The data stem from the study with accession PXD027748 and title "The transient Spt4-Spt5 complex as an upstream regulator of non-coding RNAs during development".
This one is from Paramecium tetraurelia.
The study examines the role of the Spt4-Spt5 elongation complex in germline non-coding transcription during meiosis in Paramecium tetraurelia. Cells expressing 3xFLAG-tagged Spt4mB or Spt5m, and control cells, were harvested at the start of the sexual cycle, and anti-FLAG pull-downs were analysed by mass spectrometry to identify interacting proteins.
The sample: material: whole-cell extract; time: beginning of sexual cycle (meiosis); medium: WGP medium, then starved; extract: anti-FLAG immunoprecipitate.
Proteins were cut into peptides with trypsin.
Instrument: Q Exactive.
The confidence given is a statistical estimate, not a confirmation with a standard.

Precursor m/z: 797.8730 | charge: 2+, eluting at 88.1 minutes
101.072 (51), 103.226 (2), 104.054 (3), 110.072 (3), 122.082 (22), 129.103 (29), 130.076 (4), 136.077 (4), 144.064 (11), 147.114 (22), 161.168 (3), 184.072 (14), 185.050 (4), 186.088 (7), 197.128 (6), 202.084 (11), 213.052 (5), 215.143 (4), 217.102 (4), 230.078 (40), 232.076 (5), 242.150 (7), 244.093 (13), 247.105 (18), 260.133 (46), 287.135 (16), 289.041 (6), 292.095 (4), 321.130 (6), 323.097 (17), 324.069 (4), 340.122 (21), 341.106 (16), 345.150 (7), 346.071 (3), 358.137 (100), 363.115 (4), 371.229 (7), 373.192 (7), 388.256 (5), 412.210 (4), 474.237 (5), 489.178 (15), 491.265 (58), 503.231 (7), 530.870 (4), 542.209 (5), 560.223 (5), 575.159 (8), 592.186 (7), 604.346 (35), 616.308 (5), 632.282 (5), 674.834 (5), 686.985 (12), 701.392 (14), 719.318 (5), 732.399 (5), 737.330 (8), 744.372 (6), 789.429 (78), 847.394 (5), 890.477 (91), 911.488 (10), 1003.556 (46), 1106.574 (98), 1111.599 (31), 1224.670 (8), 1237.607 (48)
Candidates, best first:
1) NDQMCLTGQICQLK	0.99
Mods: none | Calculated monoisotopic mass: 1593.7313 Da | Bonds covered: 11 of 13 | Termini: one end was not made by the enzyme | Order not shown by the fragments: N1-D2, Q12-L13
Identified fragments: y1 at 147.114, y3 at 388.256, y4 at 491.265, y5 at 604.346, y6 at 732.399, y7 at 789.429, y8 at 890.477, y9 at 1003.556, y10 at 1106.574, y11 at 1237.607, b2 at 230.078, b3 at 358.137, b4 at 489.178, b5 at 592.186, y1-H2O at 129.103, y3-NH3 at 371.229, y4-NH3 at 474.237, y12-NH3²⁺ at 674.834, b2-NH3 at 213.052, b3-H2O at 340.122, b3-NH3 at 341.106, b5-NH3 at 575.159, a2 at 202.084, internal GQ at 186.088, internal CL at 217.102, internal CQ at 232.076, internal QI at 242.150, internal DQ at 244.093, internal TGQ at 287.135, internal QMC at 363.115, imm Q at 101.072, imm M at 104.054